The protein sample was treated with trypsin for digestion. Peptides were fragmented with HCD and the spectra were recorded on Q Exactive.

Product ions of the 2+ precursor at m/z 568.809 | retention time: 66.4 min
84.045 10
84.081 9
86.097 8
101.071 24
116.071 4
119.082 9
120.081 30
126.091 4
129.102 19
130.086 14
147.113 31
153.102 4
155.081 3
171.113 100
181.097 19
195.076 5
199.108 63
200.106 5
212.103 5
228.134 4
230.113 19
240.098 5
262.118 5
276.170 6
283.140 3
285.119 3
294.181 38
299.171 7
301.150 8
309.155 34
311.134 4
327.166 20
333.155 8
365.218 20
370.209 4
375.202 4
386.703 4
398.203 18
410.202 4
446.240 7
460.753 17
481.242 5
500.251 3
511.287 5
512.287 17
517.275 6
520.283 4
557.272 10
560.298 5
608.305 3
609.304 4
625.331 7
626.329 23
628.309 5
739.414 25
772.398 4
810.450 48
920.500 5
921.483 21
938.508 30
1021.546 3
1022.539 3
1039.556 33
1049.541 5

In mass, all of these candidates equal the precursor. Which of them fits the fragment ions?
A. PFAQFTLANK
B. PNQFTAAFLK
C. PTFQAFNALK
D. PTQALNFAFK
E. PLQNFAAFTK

It is D, PTQALNFAFK.

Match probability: 99%
Fragment annotation: imm. Q-NH3 (84.045), imm. K-NH3 (84.081), imm. L/I (86.097), imm. Q (101.071), imm. F (120.081), y1-H2O (129.102), y1-NH3 (130.086), y1 (147.113), a2 (171.113), b2-H2O (181.097), b2 (199.108), TQ-H2O internal (212.103), LN internal (228.134), TQ internal (230.113), NF internal (262.118), y2-H2O (276.170), TQA-H2O internal (283.140), y2 (294.181), a3 (299.171), TQA internal (301.150), b3-H2O (309.155), b3 (327.166), NFA internal (333.155), y3 (365.218), y6++ (370.209), LNF internal (375.202), b4 (398.203), ALNF internal (446.240), b5 (511.287), y4 (512.287), y9++ (520.283), precursor-NH3++ (560.298), b6-NH3 (608.305), y5-NH3 (609.304), b6 (625.331), y5 (626.329), y6 (739.414), b7 (772.398), y7 (810.450), y8-NH3 (921.483), y8 (938.508), y9-H2O (1021.546), y9-NH3 (1022.539), y9 (1039.556)